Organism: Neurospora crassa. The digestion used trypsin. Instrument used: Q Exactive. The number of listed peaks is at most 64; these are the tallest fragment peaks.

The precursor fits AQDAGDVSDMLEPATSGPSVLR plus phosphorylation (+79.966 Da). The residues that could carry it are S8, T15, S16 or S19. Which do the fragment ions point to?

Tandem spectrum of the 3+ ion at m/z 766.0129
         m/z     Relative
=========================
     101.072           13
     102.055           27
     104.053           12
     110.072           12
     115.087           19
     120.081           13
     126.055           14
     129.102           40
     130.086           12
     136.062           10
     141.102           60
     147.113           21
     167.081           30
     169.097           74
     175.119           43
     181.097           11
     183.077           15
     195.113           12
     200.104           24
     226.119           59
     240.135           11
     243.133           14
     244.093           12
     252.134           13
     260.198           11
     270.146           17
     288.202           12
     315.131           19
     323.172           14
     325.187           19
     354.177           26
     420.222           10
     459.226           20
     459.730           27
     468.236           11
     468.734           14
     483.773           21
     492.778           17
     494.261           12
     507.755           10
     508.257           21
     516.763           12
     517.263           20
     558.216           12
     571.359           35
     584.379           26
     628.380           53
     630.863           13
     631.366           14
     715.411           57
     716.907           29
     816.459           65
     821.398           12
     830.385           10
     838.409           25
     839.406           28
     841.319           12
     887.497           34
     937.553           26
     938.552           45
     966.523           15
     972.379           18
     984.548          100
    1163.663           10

AQDAGDVS(ph)DMLEPATSGPSVLR, with S8 as the site. A fit to y8 at 816.459, y9 at 887.497 and y10 at 984.548 is obtained with S8 and not with T15. When tested against y7 at 715.411, y8 at 816.459 and y10 at 984.548, the placement at S8 holds and the placement at S16 does not. The observation of y7 at 715.411, y8 at 816.459 and y10 at 984.548 is consistent with S8 and inconsistent with S19.

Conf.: near certain
Marked peaks: 984.548 y10, 816.459 y8, 715.411 y7, 628.380 y6, 175.119 y1, 571.359 y5, 887.497 y9, 102.055 Imm-E, 200.104 b2, 483.773 y10-18^2, 315.131 b3, 972.379 b10-98, 270.146 int. PAT, 492.778 y10^2, 183.077 b2-17, 252.134 int. PAT-18, 101.072 Imm-Q, 558.216 b6, 244.093 int. DAG, 288.202 y2, 104.053 Imm-M